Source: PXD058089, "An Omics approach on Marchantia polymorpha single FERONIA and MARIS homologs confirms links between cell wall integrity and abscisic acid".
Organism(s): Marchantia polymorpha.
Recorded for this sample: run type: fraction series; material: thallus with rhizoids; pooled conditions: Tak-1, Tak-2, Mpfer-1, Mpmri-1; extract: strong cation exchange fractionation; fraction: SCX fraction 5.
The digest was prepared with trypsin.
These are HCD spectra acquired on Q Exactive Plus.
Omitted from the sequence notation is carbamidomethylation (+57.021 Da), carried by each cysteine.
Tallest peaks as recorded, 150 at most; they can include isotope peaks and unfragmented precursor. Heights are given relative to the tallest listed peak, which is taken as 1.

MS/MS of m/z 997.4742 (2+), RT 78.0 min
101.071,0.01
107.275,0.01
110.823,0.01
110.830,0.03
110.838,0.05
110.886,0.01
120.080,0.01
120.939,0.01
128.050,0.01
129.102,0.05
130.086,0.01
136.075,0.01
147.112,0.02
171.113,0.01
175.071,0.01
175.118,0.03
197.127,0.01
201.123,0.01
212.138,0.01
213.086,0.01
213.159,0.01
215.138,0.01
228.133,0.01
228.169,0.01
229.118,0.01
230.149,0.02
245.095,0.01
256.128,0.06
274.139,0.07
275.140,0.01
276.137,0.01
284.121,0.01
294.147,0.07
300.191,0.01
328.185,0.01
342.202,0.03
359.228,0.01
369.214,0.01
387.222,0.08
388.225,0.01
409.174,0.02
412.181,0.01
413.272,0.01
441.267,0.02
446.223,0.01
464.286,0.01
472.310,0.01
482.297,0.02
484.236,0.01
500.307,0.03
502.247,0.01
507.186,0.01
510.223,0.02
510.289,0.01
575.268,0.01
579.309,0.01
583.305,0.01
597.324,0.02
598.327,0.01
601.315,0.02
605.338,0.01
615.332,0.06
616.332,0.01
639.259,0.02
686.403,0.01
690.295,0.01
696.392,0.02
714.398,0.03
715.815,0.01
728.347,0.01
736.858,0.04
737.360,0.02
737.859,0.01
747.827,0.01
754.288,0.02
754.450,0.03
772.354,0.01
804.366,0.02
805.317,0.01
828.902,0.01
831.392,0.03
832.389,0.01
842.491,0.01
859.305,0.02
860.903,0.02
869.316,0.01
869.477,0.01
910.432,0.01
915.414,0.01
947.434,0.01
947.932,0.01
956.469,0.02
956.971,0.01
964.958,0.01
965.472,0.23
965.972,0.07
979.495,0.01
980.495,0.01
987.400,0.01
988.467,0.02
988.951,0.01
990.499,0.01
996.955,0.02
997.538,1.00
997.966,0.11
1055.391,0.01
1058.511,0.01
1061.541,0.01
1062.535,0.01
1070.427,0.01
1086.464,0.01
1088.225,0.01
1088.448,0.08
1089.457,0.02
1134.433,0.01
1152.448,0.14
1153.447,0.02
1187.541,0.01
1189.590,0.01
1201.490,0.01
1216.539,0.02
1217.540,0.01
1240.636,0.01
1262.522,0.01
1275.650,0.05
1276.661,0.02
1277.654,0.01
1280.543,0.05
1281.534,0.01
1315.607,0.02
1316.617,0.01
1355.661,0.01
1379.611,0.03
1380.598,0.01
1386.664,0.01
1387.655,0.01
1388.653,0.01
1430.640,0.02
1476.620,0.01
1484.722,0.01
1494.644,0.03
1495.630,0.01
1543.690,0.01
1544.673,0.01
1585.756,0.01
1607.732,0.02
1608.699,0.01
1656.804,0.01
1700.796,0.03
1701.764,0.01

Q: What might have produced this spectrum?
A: SSVLLDVKPWDDETDM[Oxidation]K, very high

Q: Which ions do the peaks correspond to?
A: 129.102 y1-H2O, 130.086 y1-NH3, 147.112 y1, 175.071 b2, 201.123 int. LD-CO, 213.159 int. VL, 228.169 int. VK, 229.118 int. LD, 230.149 y2-CH4SO, 256.128 b3-H2O, 274.139 b3, 275.140 b3+i, 276.137 y2-H2O, 294.147 y2, 300.191 int. SVL, 328.185 int. LDV, 342.202 int. LLD, 359.228 a4, 369.214 b4-H2O, 387.222 b4, 388.225 b4+i, 409.174 y3, 413.272 int. SVLL, 441.267 int. VLLD, 446.223 y4-CH4SO, 472.310 a5, 482.297 b5-H2O, 500.307 b5, 510.223 y4, 575.268 y5-CH4SO, 597.324 b6-H2O, 598.327 b6-H2O+i, 615.332 b6, 616.332 b6+i, 639.259 y5, 686.403 a7, 690.295 y6-CH4SO, 696.392 b7-H2O, 714.398 b7, 747.827 y12^2, 754.288 y6, 804.366 y13^2, 805.317 y7-CH4SO, 828.902 y14-CH4SO^2, 842.491 b8, 860.903 y14^2, 869.316 y7, 910.432 y15^2, 915.414 b16-H2O^2, 965.472 precursor-CH4SO^2, 965.972 precursor-CH4SO^2+i, 988.467 precursor-H2O^2, 988.951 precursor-NH3^2, 1055.391 y8, 1088.448 y9-CH4SO, 1089.457 y9-CH4SO+i, 1134.433 y9-H2O, 1152.448 y9, 1153.447 y9+i, 1216.539 y10-CH4SO, 1217.540 y10-CH4SO+i, 1240.636 b11, 1262.522 y10-H2O, 1280.543 y10, 1315.607 y11-CH4SO, 1316.617 y11-CH4SO+i, 1355.661 b12, 1379.611 y11, 1430.640 y12-CH4SO, 1476.620 y12-H2O, 1484.722 b13, 1494.644 y12, 1585.756 b14, 1607.732 y13, 1656.804 y14-CH4SO, 1700.796 b15